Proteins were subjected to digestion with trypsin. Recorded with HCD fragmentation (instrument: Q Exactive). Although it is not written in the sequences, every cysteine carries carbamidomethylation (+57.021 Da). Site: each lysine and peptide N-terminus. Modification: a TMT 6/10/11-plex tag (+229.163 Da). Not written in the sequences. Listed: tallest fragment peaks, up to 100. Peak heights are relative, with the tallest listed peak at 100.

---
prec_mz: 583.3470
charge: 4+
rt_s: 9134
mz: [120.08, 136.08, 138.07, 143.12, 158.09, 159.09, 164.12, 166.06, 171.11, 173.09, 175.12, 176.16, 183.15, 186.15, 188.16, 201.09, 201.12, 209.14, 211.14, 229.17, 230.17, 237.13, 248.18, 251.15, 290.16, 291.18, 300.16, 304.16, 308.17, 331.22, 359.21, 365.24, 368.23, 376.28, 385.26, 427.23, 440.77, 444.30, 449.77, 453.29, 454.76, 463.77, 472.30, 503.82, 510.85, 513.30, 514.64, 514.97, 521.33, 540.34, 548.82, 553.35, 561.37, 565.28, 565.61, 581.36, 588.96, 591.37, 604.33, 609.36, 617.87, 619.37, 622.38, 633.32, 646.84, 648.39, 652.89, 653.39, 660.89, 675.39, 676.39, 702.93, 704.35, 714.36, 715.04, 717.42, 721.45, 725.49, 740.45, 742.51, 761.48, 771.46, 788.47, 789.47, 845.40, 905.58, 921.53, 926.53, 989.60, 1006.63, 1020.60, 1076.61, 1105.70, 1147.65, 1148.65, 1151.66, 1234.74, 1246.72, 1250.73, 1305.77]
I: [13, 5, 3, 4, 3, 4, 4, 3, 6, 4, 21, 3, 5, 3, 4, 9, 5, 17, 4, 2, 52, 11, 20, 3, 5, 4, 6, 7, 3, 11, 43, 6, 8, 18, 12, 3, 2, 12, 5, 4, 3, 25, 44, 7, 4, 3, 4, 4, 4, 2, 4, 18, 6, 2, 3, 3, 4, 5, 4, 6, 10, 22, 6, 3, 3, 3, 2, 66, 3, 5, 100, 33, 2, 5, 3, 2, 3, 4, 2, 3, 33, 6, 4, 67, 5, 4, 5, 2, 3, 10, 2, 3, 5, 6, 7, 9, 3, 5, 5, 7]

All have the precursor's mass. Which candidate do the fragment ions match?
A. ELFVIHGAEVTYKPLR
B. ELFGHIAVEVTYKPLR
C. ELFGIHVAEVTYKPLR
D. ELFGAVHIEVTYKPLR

C: ELFGIHVAEVTYKPLR.

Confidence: 99%
Peaks accounted for: 120.08 (Imm-F), 136.08 (Imm-Y), 143.12 (internal GI-CO), 158.09 (y1-NH3), 171.11 (internal GI), 173.09 (internal AE-CO), 175.12 (y1), 183.15 (internal PL-CO), 201.09 (internal AE), 201.12 (internal VT), 209.14 (internal HV-CO), 211.14 (internal PL), 230.17 (tag ion), 237.13 (internal HV), 251.15 (internal IH), 300.16 (internal VAE), 308.17 (internal GIH), 331.22 (a1), 359.21 (b1), 368.23 (y3-NH3), 385.26 (y3), 444.30 (a2), 453.29 (y5²⁺), 454.76 (b6-H2O²⁺), 463.77 (b6²⁺), 472.30 (b2), 503.82 (y6²⁺), 513.30 (b7²⁺), 514.64 (y11³⁺), 514.97 (y11³⁺ M+1), 521.33 (internal YK), 548.82 (b8²⁺), 553.35 (y7²⁺), 591.37 (a3), 604.33 (b9-H2O²⁺), 609.36 (y8-NH3²⁺), 617.87 (y8²⁺), 619.37 (b3), 622.38 (internal TYK), 648.39 (a4), 653.39 (y9²⁺), 676.39 (b4), 702.93 (y10²⁺), 721.45 (internal VTYK), 725.49 (y4-NH3), 742.51 (y4), 761.48 (a5), 771.46 (y11²⁺), 789.47 (b5), 905.58 (y5), 921.53 (y14-NH3²⁺), 926.53 (b6), 989.60 (y6-NH3), 1006.63 (y6), 1105.70 (y7), 1234.74 (y8), 1305.77 (y9)